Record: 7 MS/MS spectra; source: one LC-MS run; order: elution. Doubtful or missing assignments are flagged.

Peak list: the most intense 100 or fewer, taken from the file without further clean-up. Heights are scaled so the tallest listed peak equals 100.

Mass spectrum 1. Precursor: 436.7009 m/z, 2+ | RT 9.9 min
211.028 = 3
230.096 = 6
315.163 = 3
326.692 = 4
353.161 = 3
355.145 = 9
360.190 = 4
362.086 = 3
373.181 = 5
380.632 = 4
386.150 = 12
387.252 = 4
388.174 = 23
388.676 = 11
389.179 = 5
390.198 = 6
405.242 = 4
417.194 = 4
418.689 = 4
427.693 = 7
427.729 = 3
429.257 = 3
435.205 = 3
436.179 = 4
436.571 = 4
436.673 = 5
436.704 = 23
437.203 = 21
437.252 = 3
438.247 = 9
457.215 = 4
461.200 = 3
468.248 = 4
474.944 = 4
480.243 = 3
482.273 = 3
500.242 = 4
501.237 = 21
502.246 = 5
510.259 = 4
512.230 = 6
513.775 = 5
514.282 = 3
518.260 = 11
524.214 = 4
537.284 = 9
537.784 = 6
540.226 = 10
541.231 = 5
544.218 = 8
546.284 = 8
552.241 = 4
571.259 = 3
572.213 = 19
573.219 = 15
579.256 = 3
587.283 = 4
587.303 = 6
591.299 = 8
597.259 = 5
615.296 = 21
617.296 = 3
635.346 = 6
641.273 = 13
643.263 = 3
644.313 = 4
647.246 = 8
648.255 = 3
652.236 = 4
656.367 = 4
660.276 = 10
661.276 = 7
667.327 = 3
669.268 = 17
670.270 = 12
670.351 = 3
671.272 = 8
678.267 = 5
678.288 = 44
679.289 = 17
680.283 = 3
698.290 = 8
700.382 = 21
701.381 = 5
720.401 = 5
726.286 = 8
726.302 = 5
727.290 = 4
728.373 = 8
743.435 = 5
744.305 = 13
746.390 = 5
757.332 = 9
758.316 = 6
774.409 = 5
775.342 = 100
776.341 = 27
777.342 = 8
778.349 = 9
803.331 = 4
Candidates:
- PPC(cam)QGEGK 0.99
Ion assignments: 315.163 y3-H2O; 355.145 b3; 386.150 internal-PC(cam)Q; 388.174 y7 2+; 388.676 y7 2+ isotope; 389.179 y7 2+ 2nd isotope; 390.198 y4; 427.693 prec-H2O 2+; 436.704 prec 2+; 437.203 prec 2+ isotope; 500.242 y5-H2O; 501.237 y5-NH3; 512.230 a5; 518.260 y5; 540.226 b5; 541.231 b5 isotope; 572.213 internal-PC(cam)QGE; 573.219 internal-PC(cam)QGE isotope; 641.273 a6; 652.236 b6-NH3; 660.276 y6-H2O; 661.276 y6-H2O isotope; 669.268 b6; 670.270 b6 isotope; 671.272 b6 2nd isotope; 678.288 y6; 679.289 y6 isotope; 698.290 a7; 726.286 b7; 727.290 b7 isotope; 757.332 y7-H2O; 758.316 y7-NH3; 775.342 y7; 776.341 y7 isotope; 777.342 y7 2nd isotope

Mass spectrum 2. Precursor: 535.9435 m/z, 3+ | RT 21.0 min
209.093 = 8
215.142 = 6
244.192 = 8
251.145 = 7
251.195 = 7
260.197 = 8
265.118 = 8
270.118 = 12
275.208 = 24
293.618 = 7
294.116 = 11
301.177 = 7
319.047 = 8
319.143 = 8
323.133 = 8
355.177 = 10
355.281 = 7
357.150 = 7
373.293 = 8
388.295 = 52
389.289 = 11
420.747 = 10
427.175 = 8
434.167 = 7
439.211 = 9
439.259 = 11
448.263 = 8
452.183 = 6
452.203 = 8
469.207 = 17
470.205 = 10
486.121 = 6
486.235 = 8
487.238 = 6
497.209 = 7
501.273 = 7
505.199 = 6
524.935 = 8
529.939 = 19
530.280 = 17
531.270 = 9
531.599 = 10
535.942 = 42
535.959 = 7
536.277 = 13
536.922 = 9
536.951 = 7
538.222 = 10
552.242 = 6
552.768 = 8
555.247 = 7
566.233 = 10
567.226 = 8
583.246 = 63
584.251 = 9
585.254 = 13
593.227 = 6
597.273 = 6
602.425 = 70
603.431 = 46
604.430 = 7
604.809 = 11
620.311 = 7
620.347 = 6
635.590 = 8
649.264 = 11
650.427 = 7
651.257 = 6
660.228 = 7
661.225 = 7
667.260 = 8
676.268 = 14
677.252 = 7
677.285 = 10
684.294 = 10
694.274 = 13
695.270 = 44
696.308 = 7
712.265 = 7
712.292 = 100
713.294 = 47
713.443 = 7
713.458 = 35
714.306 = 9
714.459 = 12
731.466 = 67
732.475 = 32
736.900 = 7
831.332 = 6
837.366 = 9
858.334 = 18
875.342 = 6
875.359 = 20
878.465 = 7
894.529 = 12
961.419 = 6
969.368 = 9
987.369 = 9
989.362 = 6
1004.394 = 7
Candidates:
- (pyro)-ENKDNEYETIIKK 0.70
Ion assignments: 251.195 y4 2+; 275.208 y2; 388.295 y3; 439.259 y7-NH3 2+; 452.183 b4-NH3; 469.207 b4; 529.939 prec-H2O 3+; 535.942 prec 3+; 536.277 prec 3+ isotope; 566.233 b5-NH3; 583.246 b5; 584.251 b5 isotope; 602.425 y5; 603.431 y5 isotope; 604.430 y5 2nd isotope; 684.294 a6; 694.274 b6-H2O; 695.270 b6-NH3; 712.292 b6; 713.294 b6 isotope; 713.458 y6-H2O; 714.459 y6-H2O isotope; 731.466 y6; 732.475 y6 isotope; 858.334 b7-NH3; 875.359 b7; 894.529 y7; 987.369 b8-NH3; 1004.394 b8

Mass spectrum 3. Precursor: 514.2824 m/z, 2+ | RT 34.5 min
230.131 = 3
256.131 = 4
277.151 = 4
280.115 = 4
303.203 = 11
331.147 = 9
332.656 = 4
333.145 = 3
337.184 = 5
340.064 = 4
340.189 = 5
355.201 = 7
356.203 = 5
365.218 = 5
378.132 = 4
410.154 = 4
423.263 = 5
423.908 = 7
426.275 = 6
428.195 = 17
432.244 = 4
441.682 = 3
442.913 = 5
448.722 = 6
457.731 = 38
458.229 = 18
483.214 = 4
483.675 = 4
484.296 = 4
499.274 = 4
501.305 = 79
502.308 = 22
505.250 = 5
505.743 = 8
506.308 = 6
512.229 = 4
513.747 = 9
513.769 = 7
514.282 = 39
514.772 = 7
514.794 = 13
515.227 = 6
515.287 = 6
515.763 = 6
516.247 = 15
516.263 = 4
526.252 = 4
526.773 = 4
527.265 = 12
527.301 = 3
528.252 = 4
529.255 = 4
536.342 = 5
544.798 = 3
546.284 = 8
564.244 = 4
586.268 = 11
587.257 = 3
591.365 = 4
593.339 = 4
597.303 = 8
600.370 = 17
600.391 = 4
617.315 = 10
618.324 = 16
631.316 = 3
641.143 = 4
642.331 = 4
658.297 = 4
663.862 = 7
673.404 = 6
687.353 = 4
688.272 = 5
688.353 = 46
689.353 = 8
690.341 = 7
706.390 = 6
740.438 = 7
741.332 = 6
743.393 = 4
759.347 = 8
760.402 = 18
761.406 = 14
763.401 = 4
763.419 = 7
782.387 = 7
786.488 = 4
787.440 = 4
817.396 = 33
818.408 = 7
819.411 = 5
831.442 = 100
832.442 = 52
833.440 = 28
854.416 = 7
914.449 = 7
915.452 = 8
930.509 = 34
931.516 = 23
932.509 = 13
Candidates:
- PVAC(cam)VPTGVK 0.99
Ion assignments: 256.131 internal-PTG; 303.203 y3; 355.201 internal-VPTG; 428.195 b4; 499.274 a5; 501.305 y5; 502.308 y5 isotope; 514.282 prec 2+; 527.265 b5; 600.370 y6; 760.402 y7; 761.406 y7 isotope; 782.387 b8; 831.442 y8; 832.442 y8 isotope; 833.440 y8 2nd isotope; 930.509 y9; 931.516 y9 isotope

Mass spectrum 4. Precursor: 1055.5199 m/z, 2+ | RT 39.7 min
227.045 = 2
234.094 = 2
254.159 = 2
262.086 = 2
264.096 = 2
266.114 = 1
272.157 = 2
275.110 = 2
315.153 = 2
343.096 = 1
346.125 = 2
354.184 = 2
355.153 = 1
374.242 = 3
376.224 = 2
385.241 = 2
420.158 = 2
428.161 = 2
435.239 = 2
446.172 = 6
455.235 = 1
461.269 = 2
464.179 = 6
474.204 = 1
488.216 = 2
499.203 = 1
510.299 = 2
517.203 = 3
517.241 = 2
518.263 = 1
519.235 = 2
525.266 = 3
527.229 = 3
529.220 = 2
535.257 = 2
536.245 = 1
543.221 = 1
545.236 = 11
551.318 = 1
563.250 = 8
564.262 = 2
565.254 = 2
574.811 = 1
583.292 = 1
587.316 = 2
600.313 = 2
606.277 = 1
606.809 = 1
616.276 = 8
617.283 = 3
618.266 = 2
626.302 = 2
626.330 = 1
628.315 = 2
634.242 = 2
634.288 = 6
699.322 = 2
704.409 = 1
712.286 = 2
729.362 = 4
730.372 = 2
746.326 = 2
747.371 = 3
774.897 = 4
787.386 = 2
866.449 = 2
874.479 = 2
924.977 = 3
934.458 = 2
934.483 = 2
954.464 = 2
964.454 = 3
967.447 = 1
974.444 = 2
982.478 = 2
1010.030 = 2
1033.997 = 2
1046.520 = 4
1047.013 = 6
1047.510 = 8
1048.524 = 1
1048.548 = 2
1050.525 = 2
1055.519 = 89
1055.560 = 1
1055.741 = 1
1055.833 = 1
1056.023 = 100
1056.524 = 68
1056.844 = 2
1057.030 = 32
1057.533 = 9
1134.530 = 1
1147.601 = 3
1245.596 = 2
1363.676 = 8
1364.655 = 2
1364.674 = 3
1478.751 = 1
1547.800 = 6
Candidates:
- TC(cam)STIALTDVNSED(me)KSGLGK 0.50
- TC(cam)STIALTDVNSE(me)DKSGLGK 0.30
The fragments leave the site open.
Ion assignments, assuming the first: 234.094 a2; 262.086 b2; 346.125 internal-SED(me); 374.242 y4; 461.269 y5; 535.257 a5; 545.236 b5-H2O; 563.250 b5; 616.276 b6-H2O; 617.283 b6-H2O isotope; 634.288 b6; 729.362 b7-H2O; 747.371 b7; 924.977 y18 2+; 934.483 y9; 982.478 b19 2+; 1046.520 prec-H2O 2+; 1047.013 prec-H2O 2+ isotope; 1047.510 prec-H2O 2+ 2nd isotope; 1048.548 y10; 1055.519 prec 2+; 1147.601 y11; 1245.596 b12-H2O; 1363.676 y13; 1364.674 y13 isotope; 1547.800 y15

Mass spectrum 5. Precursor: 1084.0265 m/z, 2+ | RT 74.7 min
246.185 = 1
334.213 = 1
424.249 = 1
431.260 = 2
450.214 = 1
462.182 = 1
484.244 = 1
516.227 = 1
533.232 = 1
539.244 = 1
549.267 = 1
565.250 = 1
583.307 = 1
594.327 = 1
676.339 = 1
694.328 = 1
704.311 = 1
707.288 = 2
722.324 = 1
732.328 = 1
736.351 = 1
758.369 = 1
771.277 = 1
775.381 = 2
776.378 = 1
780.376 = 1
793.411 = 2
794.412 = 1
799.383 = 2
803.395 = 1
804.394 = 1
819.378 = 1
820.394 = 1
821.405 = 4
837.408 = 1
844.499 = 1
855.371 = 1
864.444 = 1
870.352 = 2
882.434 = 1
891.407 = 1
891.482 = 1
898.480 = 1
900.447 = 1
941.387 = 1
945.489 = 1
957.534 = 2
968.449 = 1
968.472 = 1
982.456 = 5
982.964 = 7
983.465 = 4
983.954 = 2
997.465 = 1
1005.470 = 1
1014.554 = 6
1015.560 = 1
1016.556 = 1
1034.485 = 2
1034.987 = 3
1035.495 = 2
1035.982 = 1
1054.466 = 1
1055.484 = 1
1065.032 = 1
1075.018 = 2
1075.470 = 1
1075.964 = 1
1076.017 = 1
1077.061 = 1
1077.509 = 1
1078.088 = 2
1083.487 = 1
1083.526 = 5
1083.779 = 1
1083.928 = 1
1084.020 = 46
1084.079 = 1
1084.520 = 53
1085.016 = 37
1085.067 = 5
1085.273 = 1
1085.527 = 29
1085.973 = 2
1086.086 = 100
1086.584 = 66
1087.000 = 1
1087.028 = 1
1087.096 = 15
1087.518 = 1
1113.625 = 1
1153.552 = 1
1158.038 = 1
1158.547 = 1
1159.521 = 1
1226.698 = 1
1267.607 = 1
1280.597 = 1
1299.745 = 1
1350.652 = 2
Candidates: not identified

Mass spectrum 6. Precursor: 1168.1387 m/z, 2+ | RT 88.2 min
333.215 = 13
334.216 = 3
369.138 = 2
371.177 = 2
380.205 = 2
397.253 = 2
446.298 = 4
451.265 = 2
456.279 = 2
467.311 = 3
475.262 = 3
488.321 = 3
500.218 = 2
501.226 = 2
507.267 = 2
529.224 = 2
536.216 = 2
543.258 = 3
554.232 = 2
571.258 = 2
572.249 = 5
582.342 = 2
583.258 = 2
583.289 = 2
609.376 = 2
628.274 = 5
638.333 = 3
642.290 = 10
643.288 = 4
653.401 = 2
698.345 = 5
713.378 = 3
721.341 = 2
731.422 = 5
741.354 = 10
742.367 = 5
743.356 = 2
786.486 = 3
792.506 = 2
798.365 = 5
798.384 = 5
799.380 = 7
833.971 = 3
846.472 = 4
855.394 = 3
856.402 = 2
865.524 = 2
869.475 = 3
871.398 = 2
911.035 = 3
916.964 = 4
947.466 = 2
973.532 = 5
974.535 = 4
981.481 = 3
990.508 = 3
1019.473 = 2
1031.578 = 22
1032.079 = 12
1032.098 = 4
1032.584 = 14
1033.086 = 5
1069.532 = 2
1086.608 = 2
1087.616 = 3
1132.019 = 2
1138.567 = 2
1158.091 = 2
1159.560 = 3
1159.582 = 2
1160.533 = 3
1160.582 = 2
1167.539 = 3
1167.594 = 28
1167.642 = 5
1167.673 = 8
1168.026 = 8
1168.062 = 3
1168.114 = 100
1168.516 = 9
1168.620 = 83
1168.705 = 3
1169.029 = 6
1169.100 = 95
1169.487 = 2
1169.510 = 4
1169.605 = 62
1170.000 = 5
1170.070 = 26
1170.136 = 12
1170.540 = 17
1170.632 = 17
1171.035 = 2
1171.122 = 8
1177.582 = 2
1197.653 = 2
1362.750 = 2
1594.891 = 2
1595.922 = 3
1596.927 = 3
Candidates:
- IC(cam)PEAAVGGPIALIQNGDIISVK 0.99
Ion assignments: 333.215 y3; 334.216 y3 isotope; 371.177 b3; 446.298 y4; 500.218 b4; 543.258 a5; 571.258 b5; 642.290 b6; 643.288 b6 isotope; 731.422 y7; 741.354 b7; 798.384 b8; 855.394 b9; 856.402 b9 isotope; 973.532 y9; 974.535 y9 isotope; 1031.578 y21 2+; 1032.079 y21 2+ isotope; 1032.584 y21 2+ 2nd isotope; 1033.086 y21 2+ 3rd isotope; 1086.608 y10; 1362.750 b14; 1594.891 y16

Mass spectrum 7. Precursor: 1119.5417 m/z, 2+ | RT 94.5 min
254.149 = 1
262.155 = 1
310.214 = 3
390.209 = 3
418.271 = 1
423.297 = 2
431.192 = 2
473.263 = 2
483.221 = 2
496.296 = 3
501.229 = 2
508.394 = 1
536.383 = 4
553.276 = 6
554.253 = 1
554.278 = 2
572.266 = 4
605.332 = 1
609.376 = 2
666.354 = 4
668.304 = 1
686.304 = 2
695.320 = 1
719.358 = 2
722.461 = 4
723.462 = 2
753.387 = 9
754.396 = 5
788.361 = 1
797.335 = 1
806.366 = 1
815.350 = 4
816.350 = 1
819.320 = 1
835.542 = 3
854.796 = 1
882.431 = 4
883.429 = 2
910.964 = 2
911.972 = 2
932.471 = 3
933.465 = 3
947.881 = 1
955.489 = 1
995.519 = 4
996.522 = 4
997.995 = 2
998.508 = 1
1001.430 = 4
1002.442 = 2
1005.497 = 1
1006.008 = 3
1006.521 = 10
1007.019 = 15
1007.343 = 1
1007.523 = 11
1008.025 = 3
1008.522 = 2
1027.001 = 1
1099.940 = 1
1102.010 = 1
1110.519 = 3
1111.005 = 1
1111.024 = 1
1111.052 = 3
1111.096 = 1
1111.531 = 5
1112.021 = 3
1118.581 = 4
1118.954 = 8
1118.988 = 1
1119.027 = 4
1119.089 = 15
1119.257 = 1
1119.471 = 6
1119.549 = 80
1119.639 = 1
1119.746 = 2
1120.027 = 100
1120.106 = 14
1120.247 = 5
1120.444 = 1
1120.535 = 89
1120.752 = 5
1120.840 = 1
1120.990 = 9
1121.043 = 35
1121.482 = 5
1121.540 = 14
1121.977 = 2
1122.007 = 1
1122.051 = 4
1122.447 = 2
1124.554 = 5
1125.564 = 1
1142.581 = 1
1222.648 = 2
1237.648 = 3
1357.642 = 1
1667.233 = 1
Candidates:
- SN(deam)GGALANEWLELESLYQSR 0.95
Ion assignments: 390.209 y3; 483.221 b6-H2O; 501.229 b6; 553.276 y4; 554.253 b7-H2O; 554.278 y4 isotope; 572.266 b7; 666.354 y5; 668.304 b8-H2O; 686.304 b8; 753.387 y6; 754.396 y6 isotope; 797.335 b9-H2O; 815.350 b9; 816.350 b9 isotope; 882.431 y7; 883.429 y7 isotope; 995.519 y8; 996.522 y8 isotope; 1001.430 b10; 1002.442 b10 isotope; 1110.519 prec-H2O 2+; 1111.024 prec-H2O 2+ isotope; 1124.554 y9; 1125.564 y9 isotope; 1237.648 y10

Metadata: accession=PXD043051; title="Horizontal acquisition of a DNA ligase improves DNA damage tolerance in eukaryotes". The specimen is from Adineta vaga. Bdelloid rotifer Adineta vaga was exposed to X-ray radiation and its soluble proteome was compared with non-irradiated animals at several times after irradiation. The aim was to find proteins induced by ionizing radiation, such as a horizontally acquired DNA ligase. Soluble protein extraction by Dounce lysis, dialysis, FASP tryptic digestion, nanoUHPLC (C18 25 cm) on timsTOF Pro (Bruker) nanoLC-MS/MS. Protease used: trypsin. Instrument: timsTOF Pro.